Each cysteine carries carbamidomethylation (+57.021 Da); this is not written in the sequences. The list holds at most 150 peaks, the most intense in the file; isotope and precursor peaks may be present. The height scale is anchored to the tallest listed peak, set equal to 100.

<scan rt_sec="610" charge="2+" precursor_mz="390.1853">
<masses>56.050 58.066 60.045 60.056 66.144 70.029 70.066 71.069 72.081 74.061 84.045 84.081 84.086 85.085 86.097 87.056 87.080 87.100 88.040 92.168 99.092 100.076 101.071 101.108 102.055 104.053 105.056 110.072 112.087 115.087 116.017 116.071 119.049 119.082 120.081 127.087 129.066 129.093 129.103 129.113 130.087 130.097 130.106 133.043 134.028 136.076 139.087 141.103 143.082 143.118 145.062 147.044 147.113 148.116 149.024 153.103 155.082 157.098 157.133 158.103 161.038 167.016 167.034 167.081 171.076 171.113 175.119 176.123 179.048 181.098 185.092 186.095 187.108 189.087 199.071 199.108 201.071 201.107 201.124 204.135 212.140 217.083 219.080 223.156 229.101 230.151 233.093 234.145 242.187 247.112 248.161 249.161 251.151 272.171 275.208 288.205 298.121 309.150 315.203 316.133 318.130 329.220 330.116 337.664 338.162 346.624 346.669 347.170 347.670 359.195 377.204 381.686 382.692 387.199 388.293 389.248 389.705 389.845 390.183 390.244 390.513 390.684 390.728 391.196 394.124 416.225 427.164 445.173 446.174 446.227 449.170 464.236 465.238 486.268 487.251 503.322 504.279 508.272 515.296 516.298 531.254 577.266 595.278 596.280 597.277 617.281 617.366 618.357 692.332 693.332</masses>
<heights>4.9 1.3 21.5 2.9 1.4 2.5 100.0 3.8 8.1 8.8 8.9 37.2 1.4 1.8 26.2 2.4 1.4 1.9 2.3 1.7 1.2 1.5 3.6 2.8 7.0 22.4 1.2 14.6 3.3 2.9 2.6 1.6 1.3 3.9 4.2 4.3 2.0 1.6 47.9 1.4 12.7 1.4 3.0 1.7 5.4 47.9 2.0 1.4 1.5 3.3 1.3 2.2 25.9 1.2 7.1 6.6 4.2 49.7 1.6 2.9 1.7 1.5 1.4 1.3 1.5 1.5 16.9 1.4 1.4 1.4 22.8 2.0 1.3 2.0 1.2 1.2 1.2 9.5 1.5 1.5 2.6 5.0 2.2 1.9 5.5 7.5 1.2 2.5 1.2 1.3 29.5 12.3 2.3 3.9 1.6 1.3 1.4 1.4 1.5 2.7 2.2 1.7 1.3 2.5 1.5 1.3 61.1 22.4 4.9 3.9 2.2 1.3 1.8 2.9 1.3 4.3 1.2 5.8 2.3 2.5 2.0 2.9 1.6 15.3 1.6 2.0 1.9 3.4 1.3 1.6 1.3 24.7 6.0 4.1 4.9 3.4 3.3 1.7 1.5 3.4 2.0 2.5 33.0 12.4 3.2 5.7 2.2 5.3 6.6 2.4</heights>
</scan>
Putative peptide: SPMSETK
P(correct): 99%
Modified residues: none | Elemental formula: C31H54N8O13S | Calculated mass: 778.3531 Da | Intensity explained: 64% | From protein: Neuroplastin (Nptn, P97300) | Order taken from the database: none
Annotation: 60.05 -> a1 | 70.07 -> imm. P | 71.07 -> imm. P M+1 | 74.06 -> imm. T | 84.05 -> imm. E-H2O | 84.08 -> imm. K-NH3 | 85.09 -> imm. K-NH3 M+1 | 101.11 -> imm. K | 102.06 -> imm. E | 104.05 -> imm. M | 105.06 -> imm. M M+1 | 129.10 -> y1-H2O | 130.09 -> y1-NH3 | 147.11 -> y1 | 148.12 -> y1 M+1 | 157.10 -> a2 | 158.10 -> a2 M+1 | 167.08 -> b2-H2O | 185.09 -> b2 | 186.10 -> b2 M+1 | 189.09 -> SE-CO internal | 199.07 -> SE-H2O internal | 201.07 -> MS-H2O internal | 201.11 -> PM-CO internal | 217.08 -> SE internal | 219.08 -> MS internal | 229.10 -> PM internal | 230.15 -> y2-H2O | 248.16 -> y2 | 298.12 -> b3-H2O | 316.13 -> b3 | 318.13 -> SET internal | 337.66 -> y6-H2O 2+ | 346.67 -> y6 2+ | 347.17 -> y6 2+ M+1 | 347.67 -> y6 2+ M+2 | 359.20 -> y3-H2O | 377.20 -> y3 | 390.18 -> prec 2+ | 445.17 -> PMSE internal | 446.17 -> PMSE internal M+1 | 446.23 -> y4-H2O | 449.17 -> MSET internal | 464.24 -> y4 | 465.24 -> y4 M+1 | 577.27 -> y5-H2O | 595.28 -> y5 | 596.28 -> y5 M+1 | 692.33 -> y6 | 693.33 -> y6 M+1

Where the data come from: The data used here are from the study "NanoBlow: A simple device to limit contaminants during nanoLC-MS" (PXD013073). Source species: Mus musculus. The sample: material: brain tryptic digest; dose: 100 ng peptide injected. Digestion was done with trypsin. The mass spectrometer used was Q Exactive, with HCD as the fragmentation method.